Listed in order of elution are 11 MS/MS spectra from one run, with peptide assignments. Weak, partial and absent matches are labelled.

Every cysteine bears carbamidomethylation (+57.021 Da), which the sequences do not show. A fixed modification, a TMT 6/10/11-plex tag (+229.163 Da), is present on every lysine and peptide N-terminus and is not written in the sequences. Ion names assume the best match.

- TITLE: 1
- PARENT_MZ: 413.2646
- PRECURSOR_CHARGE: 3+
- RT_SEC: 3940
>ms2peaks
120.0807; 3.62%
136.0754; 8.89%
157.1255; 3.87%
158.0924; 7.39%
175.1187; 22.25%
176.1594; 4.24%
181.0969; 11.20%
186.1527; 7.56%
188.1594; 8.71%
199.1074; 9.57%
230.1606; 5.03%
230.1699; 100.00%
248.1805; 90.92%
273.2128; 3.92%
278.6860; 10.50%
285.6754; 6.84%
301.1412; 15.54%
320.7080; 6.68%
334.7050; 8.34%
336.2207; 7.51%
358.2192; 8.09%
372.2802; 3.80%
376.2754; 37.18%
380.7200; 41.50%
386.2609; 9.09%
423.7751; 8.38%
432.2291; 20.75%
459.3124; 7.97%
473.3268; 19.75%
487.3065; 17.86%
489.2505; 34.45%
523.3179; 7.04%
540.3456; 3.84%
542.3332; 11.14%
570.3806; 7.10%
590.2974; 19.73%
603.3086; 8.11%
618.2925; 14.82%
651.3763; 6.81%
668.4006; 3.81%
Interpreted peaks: 376.2754 -> y1+ | 473.3268 -> y2+ | 570.3806 -> y3+ | 540.3456 -> b3+ | 668.4006 -> b5+ | 334.7050 -> b5++ | 523.3179 -> b3-NH3+ | 651.3763 -> b5-NH3+ | 230.1699 -> tag ion
Matches:
1. RPGAGPPK (leaning, 70%)

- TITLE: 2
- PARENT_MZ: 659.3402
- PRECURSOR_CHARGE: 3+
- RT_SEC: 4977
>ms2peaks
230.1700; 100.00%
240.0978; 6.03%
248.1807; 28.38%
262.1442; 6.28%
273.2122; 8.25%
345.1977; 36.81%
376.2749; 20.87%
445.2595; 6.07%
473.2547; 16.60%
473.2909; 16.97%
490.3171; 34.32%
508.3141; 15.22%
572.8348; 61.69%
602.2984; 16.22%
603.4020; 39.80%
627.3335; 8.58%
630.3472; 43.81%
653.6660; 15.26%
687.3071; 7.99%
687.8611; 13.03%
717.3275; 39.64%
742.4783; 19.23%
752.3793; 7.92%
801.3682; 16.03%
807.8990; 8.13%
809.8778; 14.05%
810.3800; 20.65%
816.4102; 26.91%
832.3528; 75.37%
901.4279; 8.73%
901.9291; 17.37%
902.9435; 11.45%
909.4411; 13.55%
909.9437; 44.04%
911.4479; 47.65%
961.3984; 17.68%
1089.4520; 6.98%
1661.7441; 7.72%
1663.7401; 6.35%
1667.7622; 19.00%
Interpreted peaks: 376.2749 -> y1+ | 490.3171 -> y2+ | 603.4020 -> y3+ | 508.3141 -> y6++ | 572.8348 -> y7++ | 630.3472 -> y8++ | 687.8611 -> y9++ | 752.3793 -> y10++ | 816.4102 -> y11++ | 345.1977 -> b1+ | 473.2547 -> b2+ | 602.2984 -> b3+ | 717.3275 -> b4+ | 832.3528 -> b5+ | 961.3984 -> b6+ | 1089.4520 -> b7+ | 687.3071 -> b9++ | 473.2909 -> y2-NH3+ | 742.4783 -> y4-NH3+ | 807.8990 -> y11-NH3++ | 445.2595 -> a2+ | 653.6660 -> prec-NH3+++ | 230.1700 -> tag ion
Matches:
1. DQEDDEQQRLNK (confident, 99%)
Elemental formula: C75[13C]8H136N22[15N]2O31 | Cleavages seen: 10 of 11 | Stretches of unproven order: Q8-R9

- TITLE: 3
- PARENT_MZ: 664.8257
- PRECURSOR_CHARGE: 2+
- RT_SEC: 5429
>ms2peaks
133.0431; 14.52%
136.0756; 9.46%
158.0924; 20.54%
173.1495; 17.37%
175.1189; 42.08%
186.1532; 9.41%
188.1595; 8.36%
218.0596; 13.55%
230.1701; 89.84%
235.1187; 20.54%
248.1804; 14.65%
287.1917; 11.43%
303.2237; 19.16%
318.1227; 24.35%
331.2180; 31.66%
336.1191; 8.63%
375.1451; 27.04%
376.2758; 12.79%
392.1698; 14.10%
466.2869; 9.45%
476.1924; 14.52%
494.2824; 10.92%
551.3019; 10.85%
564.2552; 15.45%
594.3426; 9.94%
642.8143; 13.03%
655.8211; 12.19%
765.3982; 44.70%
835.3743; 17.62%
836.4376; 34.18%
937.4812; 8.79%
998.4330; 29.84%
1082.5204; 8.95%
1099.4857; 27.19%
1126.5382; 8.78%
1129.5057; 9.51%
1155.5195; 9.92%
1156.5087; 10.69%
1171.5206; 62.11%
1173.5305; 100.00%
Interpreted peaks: 175.1189 -> y1+ | 392.1698 -> y3+ | 564.2552 -> y5+ | 835.3743 -> y8+ | 998.4330 -> y9+ | 331.2180 -> b1+ | 494.2824 -> b2+ | 551.3019 -> b3+ | 765.3982 -> b5+ | 836.4376 -> b6+ | 937.4812 -> b7+ | 158.0924 -> y1-NH3+ | 318.1227 -> y2-NH3+ | 375.1451 -> y3-NH3+ | 476.1924 -> y4-NH3+ | 303.2237 -> a1+ | 466.2869 -> a2+ | 655.8211 -> prec-H2O++ | 218.0596 -> internal GC | 336.1191 -> internal YGD | 133.0431 -> imm C(cam) | 136.0756 -> imm Y | 230.1701 -> tag ion
Matches:
1. TYGDVATGCR (confident, 98%)
Elemental formula: C52[13C]4H90N15[15N]O19S | Cleavages seen: 7 of 9 | Stretches of unproven order: D4-V5, G8-C9

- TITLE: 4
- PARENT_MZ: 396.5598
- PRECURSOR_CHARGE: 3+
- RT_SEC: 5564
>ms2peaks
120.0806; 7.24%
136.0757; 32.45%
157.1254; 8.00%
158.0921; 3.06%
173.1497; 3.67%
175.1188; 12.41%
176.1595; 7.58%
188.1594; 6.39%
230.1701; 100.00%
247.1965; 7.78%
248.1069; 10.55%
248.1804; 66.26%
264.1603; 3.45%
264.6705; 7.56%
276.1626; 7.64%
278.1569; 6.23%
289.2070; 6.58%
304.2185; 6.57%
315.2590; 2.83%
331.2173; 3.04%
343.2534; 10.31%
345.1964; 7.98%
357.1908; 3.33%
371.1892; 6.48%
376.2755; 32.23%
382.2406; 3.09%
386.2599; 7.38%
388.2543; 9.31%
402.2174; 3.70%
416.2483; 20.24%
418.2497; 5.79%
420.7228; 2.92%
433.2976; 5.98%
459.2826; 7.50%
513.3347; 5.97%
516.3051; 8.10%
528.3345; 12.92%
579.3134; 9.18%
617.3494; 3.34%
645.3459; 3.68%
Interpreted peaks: none
Matches: no peptide assigned

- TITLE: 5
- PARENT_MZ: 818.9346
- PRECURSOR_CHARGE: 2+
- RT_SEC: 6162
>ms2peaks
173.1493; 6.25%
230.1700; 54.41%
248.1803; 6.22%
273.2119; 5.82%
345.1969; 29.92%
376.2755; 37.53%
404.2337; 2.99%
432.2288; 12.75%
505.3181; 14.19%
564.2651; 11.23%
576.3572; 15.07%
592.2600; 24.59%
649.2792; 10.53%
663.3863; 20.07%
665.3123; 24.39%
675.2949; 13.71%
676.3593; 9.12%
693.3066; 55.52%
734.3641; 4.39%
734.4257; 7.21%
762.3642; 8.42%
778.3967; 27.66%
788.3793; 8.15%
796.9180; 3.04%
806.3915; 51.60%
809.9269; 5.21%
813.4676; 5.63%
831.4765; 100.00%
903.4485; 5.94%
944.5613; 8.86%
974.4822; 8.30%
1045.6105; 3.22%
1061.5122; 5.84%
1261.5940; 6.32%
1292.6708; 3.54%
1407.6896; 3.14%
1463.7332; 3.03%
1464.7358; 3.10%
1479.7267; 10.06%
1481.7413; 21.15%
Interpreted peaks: 376.2755 -> y1+ | 505.3181 -> y2+ | 576.3572 -> y3+ | 663.3863 -> y4+ | 734.4257 -> y5+ | 831.4765 -> y6+ | 944.5613 -> y7+ | 1045.6105 -> y8+ | 1292.6708 -> y10+ | 345.1969 -> b1+ | 432.2288 -> b2+ | 592.2600 -> b3+ | 693.3066 -> b4+ | 806.3915 -> b5+ | 903.4485 -> b6+ | 974.4822 -> b7+ | 1061.5122 -> b8+ | 1261.5940 -> b10+ | 813.4676 -> y6-H2O+ | 675.2949 -> b4-H2O+ | 788.3793 -> b5-H2O+ | 404.2337 -> a2+ | 564.2651 -> a3+ | 665.3123 -> a4+ | 778.3967 -> a5+ | 809.9269 -> prec-H2O++ | 230.1700 -> tag ion
Matches:
1. DSCTLPASAEK (confident, 99%)
Elemental formula: C63[13C]8H119N15[15N]2O24S | Cleavages seen: 10 of 10 | Stretches of unproven order: none

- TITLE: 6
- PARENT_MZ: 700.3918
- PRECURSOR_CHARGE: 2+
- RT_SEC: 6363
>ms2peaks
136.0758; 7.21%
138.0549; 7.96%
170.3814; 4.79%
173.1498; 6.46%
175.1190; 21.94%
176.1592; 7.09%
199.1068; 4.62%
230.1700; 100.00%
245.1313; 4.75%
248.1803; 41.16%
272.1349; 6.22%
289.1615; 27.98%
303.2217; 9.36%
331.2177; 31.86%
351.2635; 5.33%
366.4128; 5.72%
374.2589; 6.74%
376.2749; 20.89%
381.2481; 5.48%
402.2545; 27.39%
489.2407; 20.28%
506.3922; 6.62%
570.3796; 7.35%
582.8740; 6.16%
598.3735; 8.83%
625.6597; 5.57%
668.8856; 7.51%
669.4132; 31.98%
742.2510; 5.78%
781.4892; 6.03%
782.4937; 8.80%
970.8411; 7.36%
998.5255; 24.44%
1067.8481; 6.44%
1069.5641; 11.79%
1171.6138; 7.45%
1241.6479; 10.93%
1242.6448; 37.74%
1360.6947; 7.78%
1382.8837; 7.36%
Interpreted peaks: 175.1190 -> y1+ | 289.1615 -> y2+ | 489.2407 -> y4+ | 998.5255 -> y9+ | 1069.5641 -> y10+ | 331.2177 -> b1+ | 402.2545 -> b2+ | 598.3735 -> b4+ | 669.4132 -> b5+ | 782.4937 -> b6+ | 272.1349 -> y2-NH3+ | 303.2217 -> a1+ | 374.2589 -> a2+ | 570.3796 -> a4+ | 381.2481 -> internal PVAL | 230.1700 -> tag ion
Matches:
1. TAPVALEAENR (confident, 99%)
Elemental formula: C57[13C]4H103N16[15N]O20 | Cleavages seen: 8 of 10 | Stretches of unproven order: P3-V4, A8-E9

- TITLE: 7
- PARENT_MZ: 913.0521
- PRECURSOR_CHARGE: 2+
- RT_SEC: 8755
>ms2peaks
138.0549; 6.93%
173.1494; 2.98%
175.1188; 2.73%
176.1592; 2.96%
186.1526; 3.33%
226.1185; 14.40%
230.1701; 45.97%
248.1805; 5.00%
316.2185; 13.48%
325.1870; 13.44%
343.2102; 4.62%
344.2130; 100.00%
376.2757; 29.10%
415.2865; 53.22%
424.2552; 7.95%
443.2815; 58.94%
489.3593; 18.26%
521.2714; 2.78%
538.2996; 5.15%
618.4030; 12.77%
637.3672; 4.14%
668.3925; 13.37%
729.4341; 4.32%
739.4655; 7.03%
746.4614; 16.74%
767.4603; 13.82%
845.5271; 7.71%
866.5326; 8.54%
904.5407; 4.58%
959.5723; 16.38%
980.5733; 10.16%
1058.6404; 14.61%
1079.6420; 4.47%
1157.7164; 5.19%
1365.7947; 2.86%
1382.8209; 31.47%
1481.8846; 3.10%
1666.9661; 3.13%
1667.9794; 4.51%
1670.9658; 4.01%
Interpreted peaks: 376.2757 -> y1+ | 489.3593 -> y2+ | 618.4030 -> y3+ | 746.4614 -> y4+ | 845.5271 -> y5+ | 959.5723 -> y6+ | 1058.6404 -> y7+ | 1157.7164 -> y8+ | 1382.8209 -> y10+ | 1481.8846 -> y11+ | 344.2130 -> b1+ | 443.2815 -> b2+ | 668.3925 -> b4+ | 767.4603 -> b5+ | 866.5326 -> b6+ | 980.5733 -> b7+ | 1079.6420 -> b8+ | 729.4341 -> y4-NH3+ | 1365.7947 -> y10-NH3+ | 316.2185 -> a1+ | 415.2865 -> a2+ | 739.4655 -> a5+ | 904.5407 -> prec-NH3++ | 226.1185 -> internal PQ | 325.1870 -> internal VPQ | 424.2552 -> internal VPQV | 538.2996 -> internal PQVVN | 637.3672 -> internal PQVVNV | 230.1701 -> tag ion
Matches:
1. NVPQVVNVQELK (confident, 99%)
Elemental formula: C76[13C]8H143N19[15N]2O23 | Cleavages seen: 10 of 11 | Stretches of unproven order: P3-Q4

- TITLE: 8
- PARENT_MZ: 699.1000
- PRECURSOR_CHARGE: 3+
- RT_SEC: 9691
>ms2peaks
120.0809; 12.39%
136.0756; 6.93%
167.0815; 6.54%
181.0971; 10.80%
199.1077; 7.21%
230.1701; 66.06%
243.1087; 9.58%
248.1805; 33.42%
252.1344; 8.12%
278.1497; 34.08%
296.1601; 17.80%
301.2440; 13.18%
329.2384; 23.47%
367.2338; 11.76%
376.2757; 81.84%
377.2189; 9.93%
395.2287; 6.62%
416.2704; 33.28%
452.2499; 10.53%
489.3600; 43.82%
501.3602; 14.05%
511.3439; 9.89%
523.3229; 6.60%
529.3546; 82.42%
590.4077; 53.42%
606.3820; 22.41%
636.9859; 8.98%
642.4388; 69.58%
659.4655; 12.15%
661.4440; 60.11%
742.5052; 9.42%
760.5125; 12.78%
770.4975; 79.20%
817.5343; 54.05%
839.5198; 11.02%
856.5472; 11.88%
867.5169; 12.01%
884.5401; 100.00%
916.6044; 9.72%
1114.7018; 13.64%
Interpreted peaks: 376.2757 -> y1+ | 489.3600 -> y2+ | 590.4077 -> y3+ | 661.4440 -> y4+ | 760.5125 -> y5+ | 817.5343 -> y6+ | 916.6044 -> y7+ | 1114.7018 -> y9+ | 606.3820 -> y10++ | 329.2384 -> b1+ | 416.2704 -> b2+ | 529.3546 -> b3+ | 642.4388 -> b4+ | 770.4975 -> b5+ | 884.5401 -> b6+ | 742.5052 -> y5-H2O+ | 511.3439 -> b3-H2O+ | 867.5169 -> b6-NH3+ | 301.2440 -> a1+ | 501.3602 -> a3+ | 856.5472 -> a6+ | 181.0971 -> internal PT-H2O | 199.1077 -> internal PT | 243.1087 -> internal QN | 278.1497 -> internal PPT-H2O | 296.1601 -> internal PPT | 395.2287 -> internal PPTV | 452.2499 -> internal PPTVG | 230.1701 -> tag ion
Matches:
1. VSLLQNPPTVGVATLK (confident, 99%)
Elemental formula: C90[13C]8H169N21[15N]2O26 | Cleavages seen: 14 of 15 | Stretches of unproven order: P8-T9

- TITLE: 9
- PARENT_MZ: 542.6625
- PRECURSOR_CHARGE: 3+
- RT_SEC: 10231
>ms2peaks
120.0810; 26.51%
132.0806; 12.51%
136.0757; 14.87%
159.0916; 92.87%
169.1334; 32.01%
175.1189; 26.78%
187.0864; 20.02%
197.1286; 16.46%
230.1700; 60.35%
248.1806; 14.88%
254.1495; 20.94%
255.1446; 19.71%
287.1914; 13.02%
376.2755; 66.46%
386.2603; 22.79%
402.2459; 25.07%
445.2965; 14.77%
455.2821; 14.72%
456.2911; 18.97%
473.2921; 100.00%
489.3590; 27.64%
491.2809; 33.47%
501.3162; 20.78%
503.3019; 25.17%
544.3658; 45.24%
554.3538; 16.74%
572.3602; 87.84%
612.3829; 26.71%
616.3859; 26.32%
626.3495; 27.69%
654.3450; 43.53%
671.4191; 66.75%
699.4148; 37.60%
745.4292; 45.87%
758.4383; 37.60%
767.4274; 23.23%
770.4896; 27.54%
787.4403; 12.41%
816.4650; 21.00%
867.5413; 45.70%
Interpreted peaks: 175.1189 -> y1+ | 402.2459 -> y4+ | 501.3162 -> y5+ | 671.4191 -> y7+ | 770.4896 -> y8+ | 867.5413 -> y9+ | 287.1914 -> b1+ | 386.2603 -> b2+ | 473.2921 -> b3+ | 572.3602 -> b4+ | 758.4383 -> b5+ | 455.2821 -> b3-H2O+ | 554.3538 -> b4-H2O+ | 445.2965 -> a3+ | 544.3658 -> a4+ | 169.1334 -> internal PV-CO | 197.1286 -> internal PV | 254.1495 -> internal PVG | 159.0916 -> imm W | 230.1700 -> tag ion
Matches:
1. GVSVWPVGLVGGLR as its M+1 isotope (fairly confident, 90%)
Elemental formula: C73[13C]4H126N19[15N]O18 | Cleavages seen: 10 of 13 | Stretches of unproven order: G8-L9, G11-L13
Likely interfering peptide: SSVLEALSGVALPR (3+, m/z 543.33): 456.2911 -> y4+ | 503.3019 -> b3+ | 612.3829 -> y6+ | 616.3859 -> b4+ | 699.4148 -> y7+ | 745.4292 -> b5+ | 816.4650 -> b6+

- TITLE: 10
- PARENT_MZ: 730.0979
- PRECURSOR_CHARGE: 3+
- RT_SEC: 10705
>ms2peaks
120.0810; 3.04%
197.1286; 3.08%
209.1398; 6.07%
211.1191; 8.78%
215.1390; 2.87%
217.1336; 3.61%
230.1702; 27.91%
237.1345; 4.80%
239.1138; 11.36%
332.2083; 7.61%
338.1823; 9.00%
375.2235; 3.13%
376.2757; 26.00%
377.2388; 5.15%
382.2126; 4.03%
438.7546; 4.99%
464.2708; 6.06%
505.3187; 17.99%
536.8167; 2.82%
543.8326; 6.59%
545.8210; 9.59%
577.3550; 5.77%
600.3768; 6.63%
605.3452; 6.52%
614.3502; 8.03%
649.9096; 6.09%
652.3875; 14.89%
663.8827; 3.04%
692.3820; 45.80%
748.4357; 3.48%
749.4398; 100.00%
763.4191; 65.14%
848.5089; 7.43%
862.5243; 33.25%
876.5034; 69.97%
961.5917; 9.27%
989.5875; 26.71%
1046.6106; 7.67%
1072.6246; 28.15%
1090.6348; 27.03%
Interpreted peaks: 376.2757 -> y1+ | 505.3187 -> y2+ | 652.3875 -> y3+ | 749.4398 -> y4+ | 375.2235 -> y4++ | 862.5243 -> y5+ | 961.5917 -> y6+ | 377.2388 -> b1+ | 464.2708 -> b2+ | 577.3550 -> b3+ | 692.3820 -> b4+ | 763.4191 -> b5+ | 876.5034 -> b6+ | 989.5875 -> b7+ | 1090.6348 -> b8+ | 614.3502 -> b9++ | 663.8827 -> b10++ | 1072.6246 -> b8-H2O+ | 605.3452 -> b9-H2O++ | 848.5089 -> a6+ | 197.1286 -> internal IT-H2O | 209.1398 -> internal HV-CO | 211.1191 -> internal TH-CO | 215.1390 -> internal IT | 237.1345 -> internal HV | 239.1138 -> internal TH | 338.1823 -> internal THV | 120.0810 -> imm F | 230.1702 -> tag ion
Matches:
1. FSLDALITHVLPFEK (confident, 99%)
Elemental formula: C99[13C]8H168N20[15N]2O26 | Cleavages seen: 14 of 14 | Stretches of unproven order: none

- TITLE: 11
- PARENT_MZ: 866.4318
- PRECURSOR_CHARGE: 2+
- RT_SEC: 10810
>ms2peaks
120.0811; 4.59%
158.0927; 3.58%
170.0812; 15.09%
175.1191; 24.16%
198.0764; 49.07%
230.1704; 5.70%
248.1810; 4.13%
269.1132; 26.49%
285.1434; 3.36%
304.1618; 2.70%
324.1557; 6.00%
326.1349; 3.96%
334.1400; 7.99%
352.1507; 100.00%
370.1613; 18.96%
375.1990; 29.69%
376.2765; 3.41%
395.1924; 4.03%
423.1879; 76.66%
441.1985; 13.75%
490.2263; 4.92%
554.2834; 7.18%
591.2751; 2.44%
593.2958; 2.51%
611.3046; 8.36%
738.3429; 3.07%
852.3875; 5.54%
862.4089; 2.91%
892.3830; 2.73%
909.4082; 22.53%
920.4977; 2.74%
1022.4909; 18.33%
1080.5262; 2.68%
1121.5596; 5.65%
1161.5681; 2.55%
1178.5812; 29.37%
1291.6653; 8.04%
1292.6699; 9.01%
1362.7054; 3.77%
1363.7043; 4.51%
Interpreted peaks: none
Matches: no reliable match

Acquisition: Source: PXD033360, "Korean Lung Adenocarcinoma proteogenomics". Sample: Homo sapiens. Recorded for this sample: material: lung tissue; clinical group: never-smoker lung adenocarcinoma without EGFR or ALK alteration; extract: tryptic peptides, high-pH reversed-phase fraction, global proteome; fraction: 2. The peptides come from proteins digested with trypsin. The peptide ions were fragmented by HCD; the mass spectrometer was Q Exactive.